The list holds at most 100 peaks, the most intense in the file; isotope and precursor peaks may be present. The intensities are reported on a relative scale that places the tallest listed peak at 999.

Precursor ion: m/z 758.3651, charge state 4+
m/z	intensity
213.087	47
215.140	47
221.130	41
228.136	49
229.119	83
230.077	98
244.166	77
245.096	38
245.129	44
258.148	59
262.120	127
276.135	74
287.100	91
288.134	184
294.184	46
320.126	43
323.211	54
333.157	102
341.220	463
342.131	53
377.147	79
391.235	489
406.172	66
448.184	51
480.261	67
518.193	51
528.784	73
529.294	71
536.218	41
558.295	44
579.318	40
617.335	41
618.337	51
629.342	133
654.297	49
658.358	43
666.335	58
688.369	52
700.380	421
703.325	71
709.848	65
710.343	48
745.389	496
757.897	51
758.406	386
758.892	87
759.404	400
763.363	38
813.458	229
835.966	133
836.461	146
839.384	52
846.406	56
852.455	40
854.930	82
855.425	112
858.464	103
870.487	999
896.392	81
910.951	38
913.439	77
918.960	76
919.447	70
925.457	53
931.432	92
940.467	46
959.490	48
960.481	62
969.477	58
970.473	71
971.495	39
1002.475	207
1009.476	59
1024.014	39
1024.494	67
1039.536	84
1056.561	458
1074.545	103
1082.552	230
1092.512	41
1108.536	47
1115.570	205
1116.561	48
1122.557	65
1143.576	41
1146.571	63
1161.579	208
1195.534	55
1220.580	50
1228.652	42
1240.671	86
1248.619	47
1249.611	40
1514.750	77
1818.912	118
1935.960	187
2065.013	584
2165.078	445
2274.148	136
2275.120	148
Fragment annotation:
ion	m/z
y2	294.184
y3	391.235
y5	629.342
y6	700.380
y7	813.458
y8	870.487
y9	1056.561
y9^2	528.784
y13	1514.750
y15^2	854.930
y16^2	918.960
y17	1935.960
y18	2065.013
y19^2	1082.552
y20^2	1146.571
y22^2	1248.619
y9-17	1039.536
y15-17^2	846.406
y16-18	1818.912
y17-18^2	959.490
y18-18^2	1024.014
y18-17^2	1024.494
y20-18	2274.148
y20-17	2275.120
b3-18	288.134
b5-17	518.193
int QV	228.136
int VE	229.119
int ND	230.077
int PF	245.129
int FN	262.120
int FQ	276.135
int NDG	287.100
int DGF	320.126
int GFQ	333.157
int FND	377.147
int DGFQ	448.184
y15^2 isotope	855.425
Likeliest peptide: GTFNDGFQVEVQGHTDELWGLATHPFK
Confidence in the match: 99%
Runners-up: n/a
Mods: none | Precursor error: +0.2 ppm | Bonds covered: 15 of 26 | Protein: Echinoderm microtubule-associated protein-like 4 isoform X1 (eml4, A0AC58H3P8) | Protein positions: 608-634 | Organism: Danio rerio | Precursor neutral mass: 3029.431 Da | Order taken from the database: G1-D5, G6-F7, G13-H14, T15-L18, T23-H24, F26-K27

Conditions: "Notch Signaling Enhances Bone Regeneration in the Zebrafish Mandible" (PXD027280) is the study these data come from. Organism: Danio rerio. The sample: material: regenerating mandible tissue. Cleavage enzyme: trypsin. MS/MS acquired on Q Exactive HF. Multiply charged fragments may be listed at their singly charged m/z, since the data were charge-deconvoluted.